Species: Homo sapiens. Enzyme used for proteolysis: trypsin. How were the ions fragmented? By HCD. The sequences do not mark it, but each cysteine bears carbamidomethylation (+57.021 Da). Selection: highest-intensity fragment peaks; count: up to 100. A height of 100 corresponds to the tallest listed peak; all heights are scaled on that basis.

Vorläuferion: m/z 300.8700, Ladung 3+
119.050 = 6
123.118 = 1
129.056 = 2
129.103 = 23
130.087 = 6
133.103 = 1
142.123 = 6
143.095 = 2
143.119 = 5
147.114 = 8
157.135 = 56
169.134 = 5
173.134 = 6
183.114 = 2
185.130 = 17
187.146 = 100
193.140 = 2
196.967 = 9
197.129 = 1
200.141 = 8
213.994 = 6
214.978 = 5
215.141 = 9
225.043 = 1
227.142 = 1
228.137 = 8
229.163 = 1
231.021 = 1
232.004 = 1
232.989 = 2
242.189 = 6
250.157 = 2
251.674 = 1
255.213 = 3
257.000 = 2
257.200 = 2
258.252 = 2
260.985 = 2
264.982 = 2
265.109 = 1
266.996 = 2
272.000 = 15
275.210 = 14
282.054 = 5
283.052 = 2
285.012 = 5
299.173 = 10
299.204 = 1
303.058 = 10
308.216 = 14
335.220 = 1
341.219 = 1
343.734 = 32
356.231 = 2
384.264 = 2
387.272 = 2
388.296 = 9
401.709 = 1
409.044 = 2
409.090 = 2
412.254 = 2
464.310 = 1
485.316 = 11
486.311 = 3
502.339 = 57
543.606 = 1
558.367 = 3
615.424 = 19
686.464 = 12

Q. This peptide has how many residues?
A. Length: 8 residues.

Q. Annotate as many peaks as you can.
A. y1-H2O at 129.10 | y1-NH3 at 130.09 | y1 at 147.11 | int IA-CO at 157.14 | int IA at 185.13 | a2 at 187.15 | b2-H2O at 197.13 | int LN-CO at 200.14 | b2 at 215.14 | int LN at 228.14 | int LK at 242.19 | y4(2+) at 251.67 | y2-H2O at 257.20 | y2 at 275.21 | int ALN at 299.17 | y5(2+) at 308.22 | y6-NH3(2+) at 335.22 | int LNL at 341.22 | y6(2+) at 343.73 | int NLK at 356.23 | y3 at 388.30 | y4-NH3 at 485.32 | y4 at 502.34 | y5 at 615.42 | y6 at 686.46

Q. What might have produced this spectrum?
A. TIALNLKK
Assignment confidence: secure, 99%

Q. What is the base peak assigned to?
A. The peak at m/z 187.146 belongs to a2, i.e. the first 2 residues (TI), charge 1+, minus CO.

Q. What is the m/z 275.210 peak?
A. The ion observed at m/z 275.210 is y2. It represents the last 2 residues (KK), charge 1+.

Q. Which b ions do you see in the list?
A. b2.